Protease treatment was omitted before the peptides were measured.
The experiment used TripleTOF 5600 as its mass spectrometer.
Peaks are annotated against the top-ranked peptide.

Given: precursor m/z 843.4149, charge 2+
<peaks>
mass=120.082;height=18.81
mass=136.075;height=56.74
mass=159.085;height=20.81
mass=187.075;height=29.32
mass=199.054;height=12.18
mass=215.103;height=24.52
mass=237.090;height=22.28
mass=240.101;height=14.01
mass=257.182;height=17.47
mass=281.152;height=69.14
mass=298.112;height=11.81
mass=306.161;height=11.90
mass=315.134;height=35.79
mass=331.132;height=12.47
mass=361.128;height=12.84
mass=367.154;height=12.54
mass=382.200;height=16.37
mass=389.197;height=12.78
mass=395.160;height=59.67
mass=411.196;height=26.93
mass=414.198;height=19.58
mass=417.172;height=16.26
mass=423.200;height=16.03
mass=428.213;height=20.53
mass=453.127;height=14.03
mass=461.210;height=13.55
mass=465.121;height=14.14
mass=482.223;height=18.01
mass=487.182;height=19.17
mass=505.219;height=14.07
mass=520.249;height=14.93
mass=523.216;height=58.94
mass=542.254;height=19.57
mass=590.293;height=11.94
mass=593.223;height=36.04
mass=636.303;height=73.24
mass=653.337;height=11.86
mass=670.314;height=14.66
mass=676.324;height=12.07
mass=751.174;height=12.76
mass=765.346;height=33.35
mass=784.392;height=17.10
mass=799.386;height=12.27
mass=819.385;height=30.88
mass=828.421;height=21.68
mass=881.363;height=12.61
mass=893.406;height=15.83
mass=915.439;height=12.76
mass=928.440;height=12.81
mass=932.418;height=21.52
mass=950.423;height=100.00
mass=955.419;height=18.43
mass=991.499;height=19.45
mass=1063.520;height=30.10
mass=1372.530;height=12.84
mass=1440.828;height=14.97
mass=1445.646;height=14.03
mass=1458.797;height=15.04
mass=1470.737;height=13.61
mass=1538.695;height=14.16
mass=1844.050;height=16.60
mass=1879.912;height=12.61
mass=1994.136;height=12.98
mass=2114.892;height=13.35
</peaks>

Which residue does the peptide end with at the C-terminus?
V = valine.

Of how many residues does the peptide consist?
15 amino acid residues.

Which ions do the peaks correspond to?
| m/z | ion |
|---|---|
| 136.075 | imm Y |
| 281.152 | y2 |
| 315.134 | GEQ internal |
| 395.160 | b4 |
| 414.198 | GIQD internal |
| 428.213 | GEQL internal |
| 523.216 | b5 |
| 636.303 | b6 |
| 765.346 | b7 |
| 893.406 | b8 |
| 932.418 | b9-H2O |
| 950.423 | b9 |
| 1063.520 | b10 |

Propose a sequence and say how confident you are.
1) [Gln->pyro-Glu]-QPGEQLEQGIQDVYV	very strong

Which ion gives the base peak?
The peak at m/z 950.423 is assigned to b9, which represents the first 9 residues (QPGEQLEQG), charge 1+.

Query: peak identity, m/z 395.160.
The ion b4 accounts for m/z 395.160: the first 4 residues (QPGE), charge 1+.